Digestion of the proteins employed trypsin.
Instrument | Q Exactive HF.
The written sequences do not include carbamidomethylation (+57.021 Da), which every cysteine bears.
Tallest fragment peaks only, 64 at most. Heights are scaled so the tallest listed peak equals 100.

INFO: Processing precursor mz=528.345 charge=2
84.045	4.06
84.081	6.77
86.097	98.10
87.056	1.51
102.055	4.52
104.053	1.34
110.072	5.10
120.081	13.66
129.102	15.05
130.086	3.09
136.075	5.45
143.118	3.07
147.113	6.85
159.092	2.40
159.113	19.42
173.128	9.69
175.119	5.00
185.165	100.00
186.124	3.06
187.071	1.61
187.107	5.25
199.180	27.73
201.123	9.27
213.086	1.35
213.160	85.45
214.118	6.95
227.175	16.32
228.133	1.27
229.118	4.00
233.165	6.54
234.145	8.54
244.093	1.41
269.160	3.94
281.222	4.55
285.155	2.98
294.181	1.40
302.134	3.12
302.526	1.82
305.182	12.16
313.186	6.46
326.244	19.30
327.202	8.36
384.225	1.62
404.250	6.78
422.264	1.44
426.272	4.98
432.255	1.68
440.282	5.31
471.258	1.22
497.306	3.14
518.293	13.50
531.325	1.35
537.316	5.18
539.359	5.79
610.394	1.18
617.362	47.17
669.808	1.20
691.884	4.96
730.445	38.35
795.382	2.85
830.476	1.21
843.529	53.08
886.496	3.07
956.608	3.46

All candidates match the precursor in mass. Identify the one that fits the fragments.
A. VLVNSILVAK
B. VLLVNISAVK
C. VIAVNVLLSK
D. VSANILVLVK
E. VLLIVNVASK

E. Ion matches (b and y): 6 for A, 9 for B, 7 for C, 3 for D and 12 for E.

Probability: 99%
Annotation:
ion	m/z
imm(K-17)	84.081
imm(L/I)	86.097
imm(N)	87.056
y1-18	129.102
y1-17	130.086
y1	147.113
a2	185.165
internal VN-28	186.124
internal LL-28	199.180
b2	213.160
internal VN	214.118
internal LL	227.175
y2	234.145
internal NVA	285.155
y3	305.182
internal VNV	313.186
b3	326.244
internal IVN	327.202
internal VNVA	384.225
y4	404.250
y8^2	422.264
internal IVNV	426.272
y5	518.293
y6	617.362
y7	730.445
y8	843.529
y9	956.608